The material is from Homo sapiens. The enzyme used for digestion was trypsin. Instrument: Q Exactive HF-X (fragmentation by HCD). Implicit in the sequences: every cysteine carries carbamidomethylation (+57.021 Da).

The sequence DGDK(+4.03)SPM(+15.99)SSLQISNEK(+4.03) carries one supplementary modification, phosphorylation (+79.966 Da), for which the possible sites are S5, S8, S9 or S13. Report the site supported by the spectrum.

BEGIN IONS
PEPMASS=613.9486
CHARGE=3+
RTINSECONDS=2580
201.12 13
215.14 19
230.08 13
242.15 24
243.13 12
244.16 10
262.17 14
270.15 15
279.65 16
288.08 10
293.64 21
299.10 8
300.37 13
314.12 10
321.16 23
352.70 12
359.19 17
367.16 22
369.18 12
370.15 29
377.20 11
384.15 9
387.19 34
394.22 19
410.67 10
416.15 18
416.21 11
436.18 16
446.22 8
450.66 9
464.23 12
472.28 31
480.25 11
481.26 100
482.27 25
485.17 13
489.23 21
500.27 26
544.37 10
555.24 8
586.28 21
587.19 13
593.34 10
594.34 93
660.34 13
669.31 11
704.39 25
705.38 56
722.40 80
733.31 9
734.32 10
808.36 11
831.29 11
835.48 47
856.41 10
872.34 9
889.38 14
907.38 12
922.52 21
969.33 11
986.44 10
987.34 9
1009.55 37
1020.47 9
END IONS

b7^2+ at 416.15, b7 at 831.29 and y9 at 1009.55 can be matched with the modification on S5, but not with it on S8. When tested against b7^2+ at 416.15, y8 at 922.52 and y9 at 1009.55, the placement at S5 holds and the placement at S9 does not. Modification at S5 explains y4 at 481.26, y5 at 594.34 and y6 at 722.40; modification at S13 does not. The residue carrying it is S5: DGDK(+4.03)S(+79.97)PM(+15.99)SSLQISNEK(+4.03).

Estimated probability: 99%
Ion assignments: internal-SL (201.12), internal-LQ (242.15), y2-H2O (262.17), b3 (288.08), b6-H3PO4^2+ (293.64), y6-H2O^2+ (352.70), b7-H3PO4^2+ (367.16), y3-NH3 (377.20), y3 (394.22), b8-H3PO4^2+ (410.67), b7^2+ (416.15), internal-SSLQ (416.21), b8-H2O^2+ (450.66), y4-NH3 (464.23), y4 (481.26), b5-H3PO4 (489.23), b6-H3PO4 (586.28), y5 (594.34), y6-H2O (704.39), y6-NH3 (705.38), y6 (722.40), b7-H3PO4 (733.31), b7 (831.29), y7 (835.48), b9-H3PO4 (907.38), y8 (922.52), b9-H2O (987.34), y9 (1009.55), b10-H3PO4 (1020.47)